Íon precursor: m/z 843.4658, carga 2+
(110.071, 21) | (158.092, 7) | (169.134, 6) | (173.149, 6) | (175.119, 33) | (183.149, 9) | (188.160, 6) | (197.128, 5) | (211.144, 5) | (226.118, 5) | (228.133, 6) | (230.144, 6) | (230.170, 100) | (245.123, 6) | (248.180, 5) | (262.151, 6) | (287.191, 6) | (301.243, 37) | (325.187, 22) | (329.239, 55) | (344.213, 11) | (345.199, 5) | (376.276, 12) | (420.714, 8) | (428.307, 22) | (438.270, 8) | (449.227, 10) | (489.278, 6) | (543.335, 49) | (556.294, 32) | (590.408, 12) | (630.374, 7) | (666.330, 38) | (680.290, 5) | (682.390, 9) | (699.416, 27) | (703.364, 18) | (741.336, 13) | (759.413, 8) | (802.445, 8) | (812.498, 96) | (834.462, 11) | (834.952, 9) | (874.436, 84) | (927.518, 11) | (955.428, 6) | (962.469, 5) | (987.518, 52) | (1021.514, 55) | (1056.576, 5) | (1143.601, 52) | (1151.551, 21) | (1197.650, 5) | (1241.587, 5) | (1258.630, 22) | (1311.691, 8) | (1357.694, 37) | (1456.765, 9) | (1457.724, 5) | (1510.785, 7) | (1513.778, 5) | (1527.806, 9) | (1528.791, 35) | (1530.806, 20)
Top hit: (tmt)-VVDSEDLPLNISR (fairly high, 85%) or (tmt)-VVDSEDIPLNLSR (very low, 15%)
Modified residues: a TMT 6/10/11-plex tag on the N-terminus
Chemical formula: C70[13C]4H125N18[15N]O25
Precursor mass error: -1.7 ppm
Cleavage: one end was not made by the enzyme
Order not fixed by the main ion series: P8-L9
Peaks accounted for (first sequence):
m/z 158.092: y1-NH3+
m/z 175.119: y1+
m/z 183.149: internal LP-CO
m/z 211.144: internal LP
m/z 228.133: internal LN
m/z 230.170: intact tag
m/z 245.123: y2-NH3+
m/z 262.151: y2+
m/z 301.243: a1+
m/z 325.187: internal PLN
m/z 329.239: b1+
m/z 428.307: b2+
m/z 438.270: internal LPLN
m/z 489.278: y4+
m/z 543.335: b3+
m/z 630.374: b4+
m/z 682.390: y6-NH3+
m/z 699.416: y6+
m/z 759.413: b5+
m/z 812.498: y7+
m/z 834.462: prec-H2O++
m/z 834.952: prec-NH3++
m/z 874.436: b6+
m/z 927.518: y8+
m/z 987.518: b7+
m/z 1056.576: y9+
m/z 1143.601: y10+
m/z 1197.650: b9+
m/z 1241.587: y11-NH3+
m/z 1258.630: y11+
m/z 1311.691: b10+
m/z 1357.694: y12+

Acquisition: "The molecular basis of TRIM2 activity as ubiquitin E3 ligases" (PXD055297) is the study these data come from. Species in the dataset: Homo sapiens and Mus musculus. Protease for the digest: trypsin. Method used for fragmentation: HCD.